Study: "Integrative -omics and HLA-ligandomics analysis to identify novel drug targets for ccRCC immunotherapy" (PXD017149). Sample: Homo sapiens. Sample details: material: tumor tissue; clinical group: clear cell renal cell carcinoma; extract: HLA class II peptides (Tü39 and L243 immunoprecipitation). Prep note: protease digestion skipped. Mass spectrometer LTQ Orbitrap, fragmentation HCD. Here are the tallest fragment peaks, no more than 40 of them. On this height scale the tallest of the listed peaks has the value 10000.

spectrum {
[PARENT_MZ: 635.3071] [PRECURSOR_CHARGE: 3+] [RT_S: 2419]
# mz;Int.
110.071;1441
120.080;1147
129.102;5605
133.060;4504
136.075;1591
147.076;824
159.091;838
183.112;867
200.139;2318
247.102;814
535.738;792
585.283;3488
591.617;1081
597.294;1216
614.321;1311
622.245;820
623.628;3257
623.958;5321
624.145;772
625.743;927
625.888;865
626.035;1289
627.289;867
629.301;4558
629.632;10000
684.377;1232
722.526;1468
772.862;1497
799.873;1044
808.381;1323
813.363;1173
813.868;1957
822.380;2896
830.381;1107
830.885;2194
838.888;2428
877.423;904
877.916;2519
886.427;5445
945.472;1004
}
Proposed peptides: {"QVMREWEEAERQAKN": 0.90}
PTMs: none
Theoretical neutral mass: 1902.9006 Da
Mass error: -0.6 ppm
Bond coverage: 4 of 14
Protein: Amyloid-beta precursor protein (APP, P05067)
Organism: Homo sapiens
Precursor neutral mass: 1902.899 Da
Stretches of unproven order: Q1-V2, M3-E7, E8-A13
Annotation: y1 = 133.06, imm W = 159.09, a2 = 200.14, b8-H2O^2+ = 535.74, b5-NH3 = 627.29, prec-H2O^3+ = 629.30, prec-NH3^3+ = 629.63, b6-NH3 = 813.36, b13-NH3^2+ = 813.87, b13^2+ = 822.38, y13-NH3^2+ = 830.38, y13-NH3^2+ isotope = 830.89, y13^2+ = 838.89, b14-H2O^2+ = 877.42, b14-NH3^2+ = 877.92, b14^2+ = 886.43, y8 = 945.47